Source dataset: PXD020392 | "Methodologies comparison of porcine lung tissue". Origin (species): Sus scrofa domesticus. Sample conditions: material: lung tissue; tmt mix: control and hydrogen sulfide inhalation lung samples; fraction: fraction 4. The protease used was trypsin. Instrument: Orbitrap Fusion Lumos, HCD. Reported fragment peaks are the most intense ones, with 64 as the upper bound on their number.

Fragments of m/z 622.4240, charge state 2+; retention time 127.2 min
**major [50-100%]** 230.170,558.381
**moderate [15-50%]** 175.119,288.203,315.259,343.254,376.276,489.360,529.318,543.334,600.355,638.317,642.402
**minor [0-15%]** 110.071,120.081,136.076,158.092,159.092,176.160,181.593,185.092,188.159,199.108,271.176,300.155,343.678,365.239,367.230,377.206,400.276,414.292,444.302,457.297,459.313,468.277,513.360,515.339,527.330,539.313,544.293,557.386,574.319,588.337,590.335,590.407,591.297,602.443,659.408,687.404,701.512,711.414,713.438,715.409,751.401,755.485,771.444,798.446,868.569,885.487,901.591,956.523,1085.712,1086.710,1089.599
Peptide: [+229.1629]-LAEVILK[+229.1629]
Estimated probability: 95%
Mods: a TMT 6/10/11-plex tag on the N-terminus and a TMT 6/10/11-plex tag on K7 | Mass error: +1.4 ppm | Cleavages seen: 6 of 6 | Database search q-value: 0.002 | Species: Sus scrofa | Stretches of unproven order: none
Ions assigned: 230.170 is intact tag, 376.276 is y1, 543.334 is b3, 642.402 is b4, 343.254 is b1, 489.360 is y2, 315.259 is a1, 755.485 is b5, 414.292 is b2, 602.443 is y3, 901.591 is y6, 515.339 is a3, 701.512 is y4, 300.155 is internal-AEV, 868.569 is b6
Apparently also in the isolation window: [+229.1629]-LADALQDLR, 2+, precursor 622.36. Ions: 175.119 is y1, 288.203 is y2, 529.318 is b3, 600.355 is b4, 713.438 is b5, 715.409 is y6, 956.523 is b7